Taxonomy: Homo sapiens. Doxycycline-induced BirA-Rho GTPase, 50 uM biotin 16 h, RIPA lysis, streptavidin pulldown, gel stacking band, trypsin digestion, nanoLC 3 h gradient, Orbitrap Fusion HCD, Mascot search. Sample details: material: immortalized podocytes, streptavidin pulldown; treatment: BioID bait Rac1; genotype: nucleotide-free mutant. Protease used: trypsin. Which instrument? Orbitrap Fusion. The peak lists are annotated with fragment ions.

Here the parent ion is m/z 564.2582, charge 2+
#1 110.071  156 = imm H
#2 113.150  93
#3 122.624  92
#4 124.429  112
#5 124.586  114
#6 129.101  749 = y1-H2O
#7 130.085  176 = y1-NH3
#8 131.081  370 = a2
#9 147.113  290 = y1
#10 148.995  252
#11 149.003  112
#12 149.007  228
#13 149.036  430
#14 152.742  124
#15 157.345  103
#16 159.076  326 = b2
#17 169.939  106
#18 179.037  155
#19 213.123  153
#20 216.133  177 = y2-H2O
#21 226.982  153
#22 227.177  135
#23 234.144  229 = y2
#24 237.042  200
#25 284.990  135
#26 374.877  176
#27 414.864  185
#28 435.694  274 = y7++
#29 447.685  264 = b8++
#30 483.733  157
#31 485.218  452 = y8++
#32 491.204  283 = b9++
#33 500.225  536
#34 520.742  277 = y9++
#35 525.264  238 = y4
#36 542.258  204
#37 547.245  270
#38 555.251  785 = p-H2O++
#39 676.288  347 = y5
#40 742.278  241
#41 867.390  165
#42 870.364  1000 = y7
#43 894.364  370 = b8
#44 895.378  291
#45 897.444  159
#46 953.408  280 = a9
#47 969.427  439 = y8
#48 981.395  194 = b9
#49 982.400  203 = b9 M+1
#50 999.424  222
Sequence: SAVGHEYQSK and a sodium ion in place of a proton (+21.982 Da), position not fixed by the fragments
Confidence: good
Close rivals: none
Species: Homo sapiens; Observed mass: 1126.502 Da